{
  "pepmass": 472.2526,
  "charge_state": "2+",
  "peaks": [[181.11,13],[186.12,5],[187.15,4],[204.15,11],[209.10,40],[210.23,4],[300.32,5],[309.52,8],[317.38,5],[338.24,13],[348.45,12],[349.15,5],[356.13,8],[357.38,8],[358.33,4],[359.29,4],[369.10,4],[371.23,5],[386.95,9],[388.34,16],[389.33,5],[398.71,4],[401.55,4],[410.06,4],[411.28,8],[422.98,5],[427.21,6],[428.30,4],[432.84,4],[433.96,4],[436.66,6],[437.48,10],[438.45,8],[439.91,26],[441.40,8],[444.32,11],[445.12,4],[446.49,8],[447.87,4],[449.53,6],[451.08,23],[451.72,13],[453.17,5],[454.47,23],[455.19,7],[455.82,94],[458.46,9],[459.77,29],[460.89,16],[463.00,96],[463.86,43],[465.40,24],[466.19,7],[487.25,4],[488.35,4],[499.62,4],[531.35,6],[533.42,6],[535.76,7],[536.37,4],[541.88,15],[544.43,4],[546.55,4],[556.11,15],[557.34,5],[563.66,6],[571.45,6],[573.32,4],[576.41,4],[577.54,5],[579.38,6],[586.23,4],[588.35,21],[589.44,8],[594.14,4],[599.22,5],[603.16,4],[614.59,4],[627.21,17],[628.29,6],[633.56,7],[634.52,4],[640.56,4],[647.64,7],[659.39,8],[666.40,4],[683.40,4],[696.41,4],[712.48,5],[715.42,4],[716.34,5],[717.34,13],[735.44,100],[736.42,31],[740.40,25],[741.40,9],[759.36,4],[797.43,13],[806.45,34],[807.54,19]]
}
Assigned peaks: 204.15 y2 +GK | 388.34 y4 +AI | 588.35 y6 +AE | 735.44 y7 +F | 806.45 y8 +A | 209.10 b2 +HA | 356.13 b3 +F | 427.21 b4 +A | 627.21 b6 +EA | 740.40 b7 +I | 797.43 b8 +G | 338.24 b3-H2O | 181.11 a2 | 463.00 parent-H2O^2+ | 389.33 y4 iso1 | 589.44 y6 iso1 | 628.29 b6 iso1 | 736.42 y7 iso1 | 741.40 b7 iso1 | 807.54 y8 iso1
Best match: HAFAEAIGK 99%
Error: -1.8 ppm; Bonds covered: 8 of 8; Neutral mass: 942.491 Da

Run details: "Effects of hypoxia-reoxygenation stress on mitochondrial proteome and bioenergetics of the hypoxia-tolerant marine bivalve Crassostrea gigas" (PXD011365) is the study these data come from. The biological source of the sample is Magallana gigas. The digest was prepared with trypsin. Fragment tolerance: 0.5 m/z.